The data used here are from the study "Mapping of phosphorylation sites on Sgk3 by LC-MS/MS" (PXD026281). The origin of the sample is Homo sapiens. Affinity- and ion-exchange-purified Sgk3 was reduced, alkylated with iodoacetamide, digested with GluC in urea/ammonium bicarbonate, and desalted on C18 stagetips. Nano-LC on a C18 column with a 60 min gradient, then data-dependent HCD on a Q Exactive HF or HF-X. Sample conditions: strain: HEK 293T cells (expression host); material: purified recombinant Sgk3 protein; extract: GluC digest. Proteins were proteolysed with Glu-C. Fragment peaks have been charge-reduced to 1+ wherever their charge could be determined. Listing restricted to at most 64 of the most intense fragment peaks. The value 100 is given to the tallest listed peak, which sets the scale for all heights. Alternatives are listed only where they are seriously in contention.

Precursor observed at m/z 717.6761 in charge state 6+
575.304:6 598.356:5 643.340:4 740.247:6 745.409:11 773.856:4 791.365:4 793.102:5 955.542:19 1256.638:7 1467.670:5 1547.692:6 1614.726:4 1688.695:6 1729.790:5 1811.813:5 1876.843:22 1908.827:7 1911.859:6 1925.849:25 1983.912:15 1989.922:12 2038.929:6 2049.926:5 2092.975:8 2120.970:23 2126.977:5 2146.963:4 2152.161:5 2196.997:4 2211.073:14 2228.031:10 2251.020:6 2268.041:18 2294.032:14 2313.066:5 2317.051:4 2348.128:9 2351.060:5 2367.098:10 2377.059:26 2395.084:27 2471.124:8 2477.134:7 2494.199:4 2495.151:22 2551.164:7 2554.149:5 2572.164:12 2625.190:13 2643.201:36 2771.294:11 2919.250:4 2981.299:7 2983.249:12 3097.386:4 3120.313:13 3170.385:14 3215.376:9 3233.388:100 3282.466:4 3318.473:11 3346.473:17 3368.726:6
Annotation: {"y5": 575.304, "y7": 745.409, "y9": 955.542, "b18": 2146.963, "b19": 2294.032, "b20": 2395.084, "b22": 2551.164, "b26": 2981.299, "b28": 3233.388, "b29": 3346.473, "b14-NH3": 1688.695, "b20-H2O": 2377.059, "b21-NH3": 2477.134, "b28-H2O": 3215.376, "b29-CH4SO": 3282.466, "a20": 2367.098, "a29": 3318.473}
Shortlist:
#1 IHLEGRC(cam)GGRM(ox)FDC(cam)RDVAFTVGEGEDHDIPIGIDKALE - good
PTMs: carbamidomethylation on C7, oxidation on M11 and carbamidomethylation on C14; Formula: C182H286N54O61S3; Precursor error: +0.7 ppm; Matched intensity: 40%; Cleavages seen: 9 of 37; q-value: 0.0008; Protein match: Peptidyl-prolyl cis-trans isomerase FKBP5 (FKBP5, Q13451); Residues: 170-207; Order not fixed by the main ion series: I1-A18, V21-G22, E23-D26, H27-D28, P30-I31, G32-I33, D34-E38